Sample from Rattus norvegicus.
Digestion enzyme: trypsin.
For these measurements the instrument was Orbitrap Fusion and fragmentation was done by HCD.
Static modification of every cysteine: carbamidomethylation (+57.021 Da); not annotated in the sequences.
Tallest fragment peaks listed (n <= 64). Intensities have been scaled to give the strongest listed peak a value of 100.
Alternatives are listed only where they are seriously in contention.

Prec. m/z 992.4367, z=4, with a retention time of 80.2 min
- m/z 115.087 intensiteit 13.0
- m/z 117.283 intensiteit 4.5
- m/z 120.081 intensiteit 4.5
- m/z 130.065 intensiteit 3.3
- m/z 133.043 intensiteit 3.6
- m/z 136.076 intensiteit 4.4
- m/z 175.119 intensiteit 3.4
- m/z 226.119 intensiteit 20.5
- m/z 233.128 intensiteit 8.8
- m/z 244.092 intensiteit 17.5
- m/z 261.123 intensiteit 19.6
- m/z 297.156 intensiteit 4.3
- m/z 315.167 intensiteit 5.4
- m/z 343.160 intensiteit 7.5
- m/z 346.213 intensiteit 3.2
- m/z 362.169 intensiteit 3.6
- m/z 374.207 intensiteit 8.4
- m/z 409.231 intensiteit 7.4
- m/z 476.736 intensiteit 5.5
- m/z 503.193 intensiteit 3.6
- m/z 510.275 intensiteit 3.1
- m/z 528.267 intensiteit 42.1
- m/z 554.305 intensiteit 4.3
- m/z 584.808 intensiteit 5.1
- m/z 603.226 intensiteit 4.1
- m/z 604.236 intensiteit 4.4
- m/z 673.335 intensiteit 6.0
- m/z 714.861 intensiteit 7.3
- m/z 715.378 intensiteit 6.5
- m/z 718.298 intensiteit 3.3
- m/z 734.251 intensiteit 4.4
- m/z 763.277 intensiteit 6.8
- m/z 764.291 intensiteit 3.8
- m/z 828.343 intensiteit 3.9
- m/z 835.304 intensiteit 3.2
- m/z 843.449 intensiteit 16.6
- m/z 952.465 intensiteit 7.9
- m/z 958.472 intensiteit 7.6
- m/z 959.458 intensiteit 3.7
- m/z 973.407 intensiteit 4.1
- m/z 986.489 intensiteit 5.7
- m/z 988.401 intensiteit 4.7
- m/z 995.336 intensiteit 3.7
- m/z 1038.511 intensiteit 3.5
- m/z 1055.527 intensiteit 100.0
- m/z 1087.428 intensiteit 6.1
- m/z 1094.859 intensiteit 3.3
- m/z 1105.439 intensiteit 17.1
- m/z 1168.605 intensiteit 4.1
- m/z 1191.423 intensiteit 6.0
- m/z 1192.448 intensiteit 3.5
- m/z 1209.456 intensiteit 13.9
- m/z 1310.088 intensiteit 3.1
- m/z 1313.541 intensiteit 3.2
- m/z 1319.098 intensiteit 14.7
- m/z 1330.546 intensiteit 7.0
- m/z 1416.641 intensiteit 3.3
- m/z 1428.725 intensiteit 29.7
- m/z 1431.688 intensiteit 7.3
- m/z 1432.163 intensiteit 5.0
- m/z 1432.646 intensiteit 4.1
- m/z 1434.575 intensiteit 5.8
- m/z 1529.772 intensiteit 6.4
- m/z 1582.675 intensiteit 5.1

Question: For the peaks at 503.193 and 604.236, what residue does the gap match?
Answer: For a gap of 101.043, the match is threonine (T), with residue mass 101.048.

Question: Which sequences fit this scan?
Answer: GDAVCTGSGWNPQPSCEEMTCLTPYIPN(deam)GIYTPHR
P(correct): 99%

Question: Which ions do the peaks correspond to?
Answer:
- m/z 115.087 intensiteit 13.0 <?>
- m/z 117.283 intensiteit 4.5 <?>
- m/z 120.081 intensiteit 4.5 <?>
- m/z 130.065 intensiteit 3.3 <?>
- m/z 133.043 intensiteit 3.6 <C(cam) immonium>
- m/z 136.076 intensiteit 4.4 <Y immonium>
- m/z 175.119 intensiteit 3.4 <y1>
- m/z 226.119 intensiteit 20.5 <int. PQ>
- m/z 233.128 intensiteit 8.8 <int. PY-CO>
- m/z 244.092 intensiteit 17.5 <b3>
- m/z 261.123 intensiteit 19.6 <int. PY>
- m/z 297.156 intensiteit 4.3 <?>
- m/z 315.167 intensiteit 5.4 <a4>
- m/z 343.160 intensiteit 7.5 <b4>
- m/z 346.213 intensiteit 3.2 <?>
- m/z 362.169 intensiteit 3.6 <int. TPY>
- m/z 374.207 intensiteit 8.4 <int. PYI>
- m/z 409.231 intensiteit 7.4 <y3>
- m/z 476.736 intensiteit 5.5 <?>
- m/z 503.193 intensiteit 3.6 <b5>
- m/z 510.275 intensiteit 3.1 <y4>
- m/z 528.267 intensiteit 42.1 <y9^2+>
- m/z 554.305 intensiteit 4.3 <?>
- m/z 584.808 intensiteit 5.1 <y10^2+>
- m/z 603.226 intensiteit 4.1 <?>
- m/z 604.236 intensiteit 4.4 <b6>
- m/z 673.335 intensiteit 6.0 <y5>
- m/z 714.861 intensiteit 7.3 <y12^2+>
- m/z 715.378 intensiteit 6.5 <?>
- m/z 718.298 intensiteit 3.3 <?>
- m/z 734.251 intensiteit 4.4 <int. PSCEEM>
- m/z 763.277 intensiteit 6.8 <?>
- m/z 764.291 intensiteit 3.8 <?>
- m/z 828.343 intensiteit 3.9 <?>
- m/z 835.304 intensiteit 3.2 <?>
- m/z 843.449 intensiteit 16.6 <y7>
- m/z 952.465 intensiteit 7.9 <y16^2+>
- m/z 958.472 intensiteit 7.6 <y8>
- m/z 959.458 intensiteit 3.7 <?>
- m/z 973.407 intensiteit 4.1 <?>
- m/z 986.489 intensiteit 5.7 <?>
- m/z 988.401 intensiteit 4.7 <?>
- m/z 995.336 intensiteit 3.7 <?>
- m/z 1038.511 intensiteit 3.5 <y9-NH3>
- m/z 1055.527 intensiteit 100.0 <y9>
- m/z 1087.428 intensiteit 6.1 <b11-H2O>
- m/z 1094.859 intensiteit 3.3 <?>
- m/z 1105.439 intensiteit 17.1 <b11>
- m/z 1168.605 intensiteit 4.1 <y10>
- m/z 1191.423 intensiteit 6.0 <?>
- m/z 1192.448 intensiteit 3.5 <?>
- m/z 1209.456 intensiteit 13.9 <?>
- m/z 1310.088 intensiteit 3.1 <y22-H2O^2+>
- m/z 1313.541 intensiteit 3.2 <b13-NH3>
- m/z 1319.098 intensiteit 14.7 <y22^2+>
- m/z 1330.546 intensiteit 7.0 <b13>
- m/z 1416.641 intensiteit 3.3 <?>
- m/z 1428.725 intensiteit 29.7 <y12>
- m/z 1431.688 intensiteit 7.3 <?>
- m/z 1432.163 intensiteit 5.0 <?>
- m/z 1432.646 intensiteit 4.1 <?>
- m/z 1434.575 intensiteit 5.8 <?>
- m/z 1529.772 intensiteit 6.4 <y13>
- m/z 1582.675 intensiteit 5.1 <?>

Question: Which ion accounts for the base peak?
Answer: That peak, m/z 1055.527, is y9: the last 9 residues (PNGIYTPHR), charge 1+.

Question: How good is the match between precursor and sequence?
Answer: The error is +1.5 ppm, given a calculated m/z of 992.4352.

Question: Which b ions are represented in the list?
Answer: b3, b4, b5, b6, b11 and b13.

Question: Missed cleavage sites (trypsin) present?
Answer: No missed sites.